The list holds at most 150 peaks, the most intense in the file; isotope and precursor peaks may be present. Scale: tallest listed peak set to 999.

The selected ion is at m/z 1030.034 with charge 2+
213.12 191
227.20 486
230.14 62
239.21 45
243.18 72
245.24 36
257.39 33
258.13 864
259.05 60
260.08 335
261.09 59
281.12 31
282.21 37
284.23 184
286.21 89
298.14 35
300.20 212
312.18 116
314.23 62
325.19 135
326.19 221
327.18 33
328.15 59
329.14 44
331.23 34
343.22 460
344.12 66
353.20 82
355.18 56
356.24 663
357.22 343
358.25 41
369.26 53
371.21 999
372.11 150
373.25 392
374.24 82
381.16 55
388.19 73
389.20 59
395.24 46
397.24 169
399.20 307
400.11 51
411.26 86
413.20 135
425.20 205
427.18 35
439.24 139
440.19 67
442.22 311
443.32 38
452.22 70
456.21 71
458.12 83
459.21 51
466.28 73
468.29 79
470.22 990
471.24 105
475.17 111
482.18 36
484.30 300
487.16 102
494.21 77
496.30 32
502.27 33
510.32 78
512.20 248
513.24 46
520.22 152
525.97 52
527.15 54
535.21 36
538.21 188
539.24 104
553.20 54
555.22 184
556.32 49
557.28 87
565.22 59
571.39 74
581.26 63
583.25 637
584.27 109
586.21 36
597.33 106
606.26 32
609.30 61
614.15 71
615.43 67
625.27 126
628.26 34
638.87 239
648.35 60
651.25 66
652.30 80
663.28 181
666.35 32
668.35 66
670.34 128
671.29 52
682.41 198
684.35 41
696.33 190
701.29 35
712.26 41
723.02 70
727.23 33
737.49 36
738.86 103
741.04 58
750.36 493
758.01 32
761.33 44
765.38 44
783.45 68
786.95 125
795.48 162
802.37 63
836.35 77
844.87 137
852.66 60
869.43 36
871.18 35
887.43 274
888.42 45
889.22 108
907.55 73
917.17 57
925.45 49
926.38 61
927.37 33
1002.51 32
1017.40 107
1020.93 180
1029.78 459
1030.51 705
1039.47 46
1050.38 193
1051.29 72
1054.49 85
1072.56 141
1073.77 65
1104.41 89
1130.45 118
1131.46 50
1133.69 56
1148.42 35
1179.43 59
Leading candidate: ADAIVLLSPEYHSGMSGALK
Est. probability: 70%
Other candidates: ADAIVLISPEYHSGMSGALK - 30%
Mass alone cannot separate the I and L versions.
Precursor neutral mass: 2058.053 Da
Peak labels, taking the likeliest candidate: 230.14 a3, 243.18 y2-NH3, 258.13 b3, 260.08 y2, 314.23 y3-NH3, 331.23 y3, 343.22 a4, 353.20 b4-H2O, 371.21 b4, 372.11 b4 13C, 388.19 y4, 442.22 a5, 452.22 b5-H2O, 470.22 b5, 471.24 b5 13C, 475.17 y5, 565.22 b6-H2O, 583.25 b6, 584.27 b6 13C, 606.26 y6, 638.87 y12(2+), 663.28 y7, 682.41 y13(2+), 696.33 b7, 738.86 y14(2+), 750.36 y8, 765.38 b8-H2O, 783.45 b8, 795.48 y15(2+), 844.87 y16(2+), 869.43 y9-H2O, 887.43 y9, 888.42 y9 13C, 1020.93 precursor-H2O(2+), 1050.38 y10, 1051.29 y10 13C, 1179.43 y11

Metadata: The origin of the sample is Bacillus subtilis subsp. subtilis NCIB 3610 = ATCC 6051 = DSM 10. Recorded for this sample: strain: NCIB 3610; material: pellicle biofilm cells; time: 32 h. Peptides were generated by digestion with trypsin. Fragmented by HCD. Low-resolution MS/MS; allow 0.5 m/z on fragment masses.